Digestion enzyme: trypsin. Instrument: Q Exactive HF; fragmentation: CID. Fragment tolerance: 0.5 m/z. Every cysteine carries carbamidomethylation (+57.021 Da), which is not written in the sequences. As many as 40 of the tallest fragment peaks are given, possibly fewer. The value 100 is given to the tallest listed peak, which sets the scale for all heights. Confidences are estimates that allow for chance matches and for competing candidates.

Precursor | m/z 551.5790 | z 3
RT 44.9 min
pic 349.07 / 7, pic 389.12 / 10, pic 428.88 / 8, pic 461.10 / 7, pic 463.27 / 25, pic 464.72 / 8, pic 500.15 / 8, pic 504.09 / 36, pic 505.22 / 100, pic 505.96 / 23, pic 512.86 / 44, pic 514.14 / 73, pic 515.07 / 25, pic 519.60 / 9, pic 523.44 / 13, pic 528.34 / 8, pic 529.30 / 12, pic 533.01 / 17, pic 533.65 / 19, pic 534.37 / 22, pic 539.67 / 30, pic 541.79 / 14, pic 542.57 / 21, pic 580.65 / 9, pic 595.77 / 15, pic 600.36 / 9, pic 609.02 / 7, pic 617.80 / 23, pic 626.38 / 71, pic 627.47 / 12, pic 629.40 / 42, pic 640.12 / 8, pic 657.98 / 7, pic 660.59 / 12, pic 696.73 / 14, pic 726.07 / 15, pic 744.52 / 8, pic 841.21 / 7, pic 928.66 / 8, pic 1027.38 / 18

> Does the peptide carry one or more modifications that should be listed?
Nope.

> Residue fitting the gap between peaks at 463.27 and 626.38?
With a residue mass of 163.06, tyrosine (Y) matches the gap of 163.11.

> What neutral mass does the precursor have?
Mass (neutral) 1651.715 Da, computed as (m/z − 1.00728) × 3.

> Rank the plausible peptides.
* HCSLMPDSVYNSSR | confident, 99%

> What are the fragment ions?
m/z 349.07: y_3 +SSR
m/z 463.27: y_4 +N
m/z 626.38: y_5 +Y
m/z 512.86: y_9^2
m/z 629.40: b_5
m/z 841.21: b_7 +PD
m/z 1027.38: b_9 +SV
m/z 514.14: b_9^2
m/z 595.77: b_10^2 +Y
m/z 696.73: b_12^2 +NS
m/z 505.22: b_9-H2O^2
m/z 627.47: y_5 13C

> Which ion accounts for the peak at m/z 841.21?
That's b_7 at m/z 841.21, in other words the first 7 residues (HCSLMPD), charge 1+.

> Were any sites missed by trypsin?
No, none.